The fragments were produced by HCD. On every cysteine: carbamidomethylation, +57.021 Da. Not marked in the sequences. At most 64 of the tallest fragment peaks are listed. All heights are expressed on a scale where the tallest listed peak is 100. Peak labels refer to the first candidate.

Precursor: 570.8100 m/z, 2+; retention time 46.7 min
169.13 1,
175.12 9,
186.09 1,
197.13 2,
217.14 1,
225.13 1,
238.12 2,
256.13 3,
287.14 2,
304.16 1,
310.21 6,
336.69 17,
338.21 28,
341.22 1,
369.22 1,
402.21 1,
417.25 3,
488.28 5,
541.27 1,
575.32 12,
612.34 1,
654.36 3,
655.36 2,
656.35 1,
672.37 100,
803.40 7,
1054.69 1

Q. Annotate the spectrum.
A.
mz,ion
175.12,y1+ +R
304.16,y2+ +E
417.25,y3+ +I
488.28,y4+ +A
575.32,y5+ +S
672.37,y6+ +P
336.69,y6++
803.40,y7+ +M
402.21,y7++
225.13,b2+ +(pyro)-QI
338.21,b3+ +I
287.14,y2-NH3+
654.36,y6-H2O+
197.13,a2+
310.21,a3+
238.12,PSA-H2O internal
256.13,PSA internal
369.22,PSAI internal

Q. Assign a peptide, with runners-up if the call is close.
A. (pyro)-QIIMPSAIER
Estimated probability: 0.99

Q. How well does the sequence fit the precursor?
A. m/z calculated: 570.8077. Resulting error: +4.0 ppm.

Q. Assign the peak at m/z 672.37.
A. Assignment for m/z 672.37: y6+, i.e. the last 6 residues (PSAIER), charge 1+.

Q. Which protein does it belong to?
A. Ubiquitin carboxyl-terminal hydrolase 9X (USP9X, Q93008), residues 1980 to 1989.